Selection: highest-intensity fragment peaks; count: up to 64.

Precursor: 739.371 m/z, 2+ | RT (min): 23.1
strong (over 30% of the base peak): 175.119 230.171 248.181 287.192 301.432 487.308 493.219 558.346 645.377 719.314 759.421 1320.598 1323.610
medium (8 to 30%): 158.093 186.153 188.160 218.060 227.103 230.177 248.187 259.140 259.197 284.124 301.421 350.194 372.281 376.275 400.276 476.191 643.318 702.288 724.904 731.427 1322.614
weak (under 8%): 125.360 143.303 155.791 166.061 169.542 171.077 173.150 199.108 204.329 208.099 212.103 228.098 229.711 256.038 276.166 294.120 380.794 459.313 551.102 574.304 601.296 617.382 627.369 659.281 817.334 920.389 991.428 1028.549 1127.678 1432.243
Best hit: [TMT6plex]-GLSASNPEGC[Carbamidomethyl]TR
Probability: 99%
Elemental formula: C56[13C]4H101N18[15N]O22S
Share of listed intensity explained: 62%
Backbone bonds with an ion: 9 of 11
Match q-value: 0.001
Order not shown by the fragments: P7-E8, G9-C10
Annotation:
175.12 y1+
276.17 y2+
493.22 y4+
719.31 y6+
920.39 y8+
991.43 y9+
287.19 b1+
400.28 b2+
487.31 b3+
558.35 b4+
645.38 b5+
759.42 b6+
158.09 y1-NH3+
259.14 y2-NH3+
476.19 y4-NH3+
702.29 y6-NH3+
627.37 b5-H2O+
259.20 a1+
372.28 a2+
459.31 a3+
617.38 a5+
731.43 a6+
199.11 int PE-CO
212.10 int NP
218.06 int GC[Carbamidomethyl]
227.10 int PE
284.12 int PEG
230.17 intact tag

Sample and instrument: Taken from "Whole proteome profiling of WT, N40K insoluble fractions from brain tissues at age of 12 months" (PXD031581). The sample comes from Mus musculus. Sample conditions: run type: fraction series; material: hippocampus; time: 12 months of age; extract: RIPA-insoluble fraction (8 M urea, 2% SDS); tmt mix: wild type and N40K transgenic; fraction: 33. enzyme=trypsin. Acquisition details: instrument Q Exactive HF, fragmentation HCD.